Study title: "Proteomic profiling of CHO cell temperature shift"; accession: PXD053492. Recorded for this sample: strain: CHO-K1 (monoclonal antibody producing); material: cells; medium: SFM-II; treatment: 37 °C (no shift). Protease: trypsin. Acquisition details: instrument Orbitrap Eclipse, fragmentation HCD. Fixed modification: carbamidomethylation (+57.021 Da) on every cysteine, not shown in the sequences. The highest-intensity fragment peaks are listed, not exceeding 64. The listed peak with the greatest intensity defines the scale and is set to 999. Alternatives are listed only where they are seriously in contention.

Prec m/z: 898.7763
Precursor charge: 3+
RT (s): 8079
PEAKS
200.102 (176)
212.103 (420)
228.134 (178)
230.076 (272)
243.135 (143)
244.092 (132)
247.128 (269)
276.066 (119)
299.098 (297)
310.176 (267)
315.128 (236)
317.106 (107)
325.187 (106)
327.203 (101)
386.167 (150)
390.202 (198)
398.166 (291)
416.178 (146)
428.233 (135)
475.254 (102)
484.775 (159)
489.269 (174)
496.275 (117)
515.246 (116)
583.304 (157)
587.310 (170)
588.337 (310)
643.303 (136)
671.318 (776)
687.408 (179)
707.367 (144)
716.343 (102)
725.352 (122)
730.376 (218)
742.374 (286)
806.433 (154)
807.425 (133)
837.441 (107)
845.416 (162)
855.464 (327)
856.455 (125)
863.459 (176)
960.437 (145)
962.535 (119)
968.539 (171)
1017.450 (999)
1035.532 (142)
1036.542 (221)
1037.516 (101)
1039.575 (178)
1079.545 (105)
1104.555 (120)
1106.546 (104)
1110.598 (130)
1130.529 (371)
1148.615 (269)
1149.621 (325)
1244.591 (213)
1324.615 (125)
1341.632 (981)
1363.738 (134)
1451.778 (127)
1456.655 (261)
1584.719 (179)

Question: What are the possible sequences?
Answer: NDSVVQVLLAAGADPNLGDDFSSVYK [secure]

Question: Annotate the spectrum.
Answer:
mz,ion
200.102,internal AAG
212.103,internal PN
228.134,internal VQ
230.076,b(2)
244.092,internal GAD
299.098,b(3)-18
310.176,y(2)
315.128,internal AGAD
317.106,b(3)
325.187,internal PNL
327.203,internal VVQ
398.166,b(4)-18
416.178,b(4)
496.275,y(4)
515.246,b(5)
583.304,y(5)
643.303,b(6)
671.318,y(12)(2+)
725.352,b(7)-17
730.376,y(6)
742.374,b(7)
837.441,b(8)-18
855.464,b(8)
960.437,y(8)
968.539,b(9)
1017.450,y(9)
1039.575,b(10)
1110.598,b(11)
1130.529,y(10)
1149.621,b(12)-18
1244.591,y(11)
1324.615,y(12)-17
1341.632,y(12)
1456.655,y(13)
1584.719,y(15)